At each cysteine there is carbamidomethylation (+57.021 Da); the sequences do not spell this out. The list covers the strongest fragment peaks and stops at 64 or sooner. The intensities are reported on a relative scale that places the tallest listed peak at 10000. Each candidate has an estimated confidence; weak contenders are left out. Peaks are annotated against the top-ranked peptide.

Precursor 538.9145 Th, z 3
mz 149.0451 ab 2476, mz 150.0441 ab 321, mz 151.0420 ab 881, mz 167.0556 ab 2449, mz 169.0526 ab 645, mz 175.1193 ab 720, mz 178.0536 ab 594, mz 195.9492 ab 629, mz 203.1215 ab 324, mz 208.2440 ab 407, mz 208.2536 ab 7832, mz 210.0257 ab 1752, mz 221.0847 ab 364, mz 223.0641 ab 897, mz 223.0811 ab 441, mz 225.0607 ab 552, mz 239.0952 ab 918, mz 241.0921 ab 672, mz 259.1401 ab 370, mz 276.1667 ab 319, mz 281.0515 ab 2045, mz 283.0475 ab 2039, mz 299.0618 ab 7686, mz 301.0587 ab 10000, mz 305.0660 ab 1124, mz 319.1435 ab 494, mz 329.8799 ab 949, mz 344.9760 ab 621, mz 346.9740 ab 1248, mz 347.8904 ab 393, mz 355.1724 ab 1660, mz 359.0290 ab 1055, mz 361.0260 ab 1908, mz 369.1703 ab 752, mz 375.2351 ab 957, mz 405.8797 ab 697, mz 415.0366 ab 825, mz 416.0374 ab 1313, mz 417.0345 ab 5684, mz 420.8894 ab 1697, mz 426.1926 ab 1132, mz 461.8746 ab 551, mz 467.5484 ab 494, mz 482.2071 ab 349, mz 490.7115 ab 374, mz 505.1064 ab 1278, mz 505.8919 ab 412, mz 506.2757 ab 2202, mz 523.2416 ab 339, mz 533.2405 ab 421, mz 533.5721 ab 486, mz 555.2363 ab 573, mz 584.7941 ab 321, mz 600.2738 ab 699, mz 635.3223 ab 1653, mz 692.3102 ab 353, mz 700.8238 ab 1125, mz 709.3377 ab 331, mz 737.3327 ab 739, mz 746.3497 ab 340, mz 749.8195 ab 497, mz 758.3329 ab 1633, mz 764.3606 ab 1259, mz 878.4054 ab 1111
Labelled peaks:
175.1193	y1
276.1667	y2
375.2351	y3
506.2757	y4
635.3223	y5
764.3606	y6
878.4054	y7
700.8238	y11 2+
467.5484	y11 3+
758.3329	y12 2+
505.8919	y12 3+
600.2738	b5
737.3327	b6
369.1703	b6 2+
426.1926	b7 2+
490.7115	b8 2+
555.2363	b9 2+
259.1401	y2-NH3
746.3497	y6-H2O
692.3102	y11-NH3 2+
749.8195	y12-NH3 2+
709.3377	a6
533.2405	prec-NH3 3+
533.5721	prec-NH3 3+ iso1
Rank 1: VDNRDHNEEMVTR
Chance of being right: 0.99
Formula: C63H103N23O25S
Calculated mass: 1613.7216 Da
Share of listed intensity explained: 22%
Bond coverage: 10 of 12
From protein: Secretogranin-1 (Chgb, P16014)
Position in protein: 23-35
Precursor neutral mass: 1613.722 Da
Specificity: one end was not made by the enzyme
Stretches of unproven order: N3-D5

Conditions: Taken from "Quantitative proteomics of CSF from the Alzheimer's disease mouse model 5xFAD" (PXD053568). The biological source of the sample is Mus musculus. Sample conditions: material: cerebrospinal fluid. The proteins had been digested by trypsin. Spectra from Q Exactive HF, fragmentation method HCD.